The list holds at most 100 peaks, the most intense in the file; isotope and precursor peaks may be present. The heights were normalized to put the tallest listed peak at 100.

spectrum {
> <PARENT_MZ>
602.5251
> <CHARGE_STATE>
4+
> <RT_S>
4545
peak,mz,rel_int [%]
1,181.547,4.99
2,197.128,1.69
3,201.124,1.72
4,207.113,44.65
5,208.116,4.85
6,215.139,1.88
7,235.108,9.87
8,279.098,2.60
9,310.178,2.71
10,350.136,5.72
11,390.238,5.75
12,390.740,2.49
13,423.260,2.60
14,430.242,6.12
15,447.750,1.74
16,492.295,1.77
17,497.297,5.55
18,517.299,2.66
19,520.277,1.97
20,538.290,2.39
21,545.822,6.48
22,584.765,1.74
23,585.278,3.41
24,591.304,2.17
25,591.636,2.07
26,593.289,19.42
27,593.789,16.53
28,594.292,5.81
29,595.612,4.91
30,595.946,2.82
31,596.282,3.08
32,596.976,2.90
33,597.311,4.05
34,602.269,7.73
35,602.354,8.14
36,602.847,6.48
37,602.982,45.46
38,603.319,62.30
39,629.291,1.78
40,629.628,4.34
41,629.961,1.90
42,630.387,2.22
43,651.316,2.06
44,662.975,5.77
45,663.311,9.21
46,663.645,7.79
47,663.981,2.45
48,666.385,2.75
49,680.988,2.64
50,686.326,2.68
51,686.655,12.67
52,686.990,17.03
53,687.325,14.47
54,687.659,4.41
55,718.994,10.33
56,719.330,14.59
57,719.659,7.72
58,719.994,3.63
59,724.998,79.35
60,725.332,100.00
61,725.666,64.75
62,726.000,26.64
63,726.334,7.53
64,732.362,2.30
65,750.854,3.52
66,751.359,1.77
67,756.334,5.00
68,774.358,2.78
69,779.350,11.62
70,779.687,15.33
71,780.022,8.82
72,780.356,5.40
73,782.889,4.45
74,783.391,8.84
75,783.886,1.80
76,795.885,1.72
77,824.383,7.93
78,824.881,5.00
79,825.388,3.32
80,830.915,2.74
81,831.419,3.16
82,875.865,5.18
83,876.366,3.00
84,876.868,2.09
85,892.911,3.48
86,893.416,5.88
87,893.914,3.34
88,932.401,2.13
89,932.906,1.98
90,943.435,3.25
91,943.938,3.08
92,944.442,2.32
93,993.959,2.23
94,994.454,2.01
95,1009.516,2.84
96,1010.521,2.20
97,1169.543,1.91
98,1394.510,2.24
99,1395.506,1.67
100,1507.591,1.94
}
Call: AYDATTHFETTC(cam)DDIKDIYK
Probability: 99%
Modified residues: carbamidomethylation on C12
Error: +1.1 ppm
Explained intensity: 63%
Cleavages seen: 17 of 19
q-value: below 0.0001
Protein: Rab GDP dissociation inhibitor beta (Gdi2, Q61598)
Taxon: Mus musculus
Residues the ladder does not order: Y19-K20
Interpreted peaks: 725.332 [y18(3+)+i]; 724.998 [y18(3+)]; 725.666 [y18(3+)+2i]; 207.113 [a2]; 726.000 [y18(3+)+3i]; 686.990 [y17(3+)+i]; 779.687 [y19(3+)+i]; 687.325 [y17(3+)+2i]; 686.655 [y17(3+)]; 779.350 [y19(3+)]; 235.108 [b2]; 663.311 [y16(3+)+i]; 780.022 [y19(3+)+2i]; 824.383 [y13(2+)]; 663.645 [y16(3+)+2i]; 893.416 [y14(2+)+i]; 662.975 [y16(3+)]; 390.238 [y6(2+)]; 350.136 [b3]; 780.356 [y19(3+)+3i]; 824.881 [y13(2+)+i]; 595.612 [y14(3+)]; 208.116 [a2+i]; 687.659 [y17(3+)+3i]; 750.854 [y12(2+)]; 892.911 [y14(2+)]; 585.278 [y9(2+)]; 893.914 [y14(2+)+2i]; 825.388 [y13(2+)+2i]; 943.435 [y15(2+)]; 943.938 [y15(2+)+i]; 596.282 [y14(3+)+2i]; 1009.516 [y8]; 595.946 [y14(3+)+i]; 666.385 [y5]; 310.178 [y2]; 686.326 [y11(2+)]; 279.098 [internal YD]; 423.260 [y3]; 390.740 [y6(2+)+i]; 663.981 [y16(3+)+3i]; 538.290 [y4]; 944.442 [y15(2+)+2i]; 993.959 [y16(2+)]; 1010.521 [y8+i]; 994.454 [y16(2+)+i]; 520.277 [y4-18]; 1169.543 [y9]; 629.291 [y15(3+)]; 751.359 [y12(2+)+i]; 447.750 [y7(2+)]; 584.765 [y19(4+)]

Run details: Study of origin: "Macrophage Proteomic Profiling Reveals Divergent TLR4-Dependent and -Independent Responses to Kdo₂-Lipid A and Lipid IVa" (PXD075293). The sample analysed here came from Mus musculus. Conditions of this sample: strain: immortalized bone-marrow-derived macrophages (iBMDM); material: cells; genotype: wild type; treatment: Pam3CSK4 priming then transfected Kdo2-lipid A (double stimulation); time: 6 h priming then 24 h transfection. The protein sample was treated with trypsin for digestion. Fragmentation was carried out by HCD, with LTQ Orbitrap Elite as the instrument.